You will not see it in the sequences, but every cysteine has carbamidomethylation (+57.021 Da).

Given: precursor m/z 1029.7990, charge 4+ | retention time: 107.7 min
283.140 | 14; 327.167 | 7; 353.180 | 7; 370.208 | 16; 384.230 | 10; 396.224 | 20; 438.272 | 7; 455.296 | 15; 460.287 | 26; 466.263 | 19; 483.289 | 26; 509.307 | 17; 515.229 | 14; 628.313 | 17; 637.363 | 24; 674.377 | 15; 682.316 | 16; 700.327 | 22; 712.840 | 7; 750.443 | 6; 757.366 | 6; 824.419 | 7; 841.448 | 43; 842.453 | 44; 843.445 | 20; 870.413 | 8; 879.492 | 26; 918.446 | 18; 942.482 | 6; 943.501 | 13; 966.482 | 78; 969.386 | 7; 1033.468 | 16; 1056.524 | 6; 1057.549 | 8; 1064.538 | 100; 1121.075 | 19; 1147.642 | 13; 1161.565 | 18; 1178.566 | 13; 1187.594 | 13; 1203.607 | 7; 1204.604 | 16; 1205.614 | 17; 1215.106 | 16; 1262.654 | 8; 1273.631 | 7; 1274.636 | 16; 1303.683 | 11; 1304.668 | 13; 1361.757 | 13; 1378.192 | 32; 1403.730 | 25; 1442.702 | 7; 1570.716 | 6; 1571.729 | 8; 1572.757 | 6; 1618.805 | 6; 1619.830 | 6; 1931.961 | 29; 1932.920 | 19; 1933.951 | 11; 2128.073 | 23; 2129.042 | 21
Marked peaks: y4+ 460.29, y6+ 674.38, y8+ 918.45, y9+ 1033.47, y10+ 1161.57, y11+ 1274.64, y14+ 1618.81, y17+ 1931.96, y17++ 966.48, y19+ 2128.07, y19++ 1064.54, y20++ 1121.08, y22++ 1215.11, y25++ 1378.19, y26++ 1442.70, y29++ 1619.83, b4+ 370.21, b5+ 483.29, b13+ 1361.76, b4-NH3+ 353.18, b5-NH3+ 466.26, a5+ 455.30, internal PAN 283.14, internal LPAN 396.22, internal PANLL 509.31, internal PANLLQ 637.36
Proposed peptide: VNVGLPANLLQIEPTQGMIPVPSESKEIKDEDVDSVVR
Probability correct: 0.90
PTMs: none
Elemental formula: C179H299N47O61S
Calculated mass: 4115.1460 Da
Error: +5.1 ppm
Share of listed intensity explained: 54%
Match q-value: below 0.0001
Protein match: Cell division protein FtsA (ftsA, A0AAX1JZP4)
Residues: 75-112
Species: Streptococcus mutans
Observed mass: 4115.167 Da

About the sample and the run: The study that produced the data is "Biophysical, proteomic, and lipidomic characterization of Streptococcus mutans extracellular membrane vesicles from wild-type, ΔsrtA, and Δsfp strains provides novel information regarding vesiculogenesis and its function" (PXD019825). organism=Streptococcus mutans serotype C. The sample: material: cytoplasmic membrane; medium: Terleckyj defined medium; genotype: srtA deletion. Peptides were produced with trypsin as the protease. Instrument of acquisition: Q Exactive HF.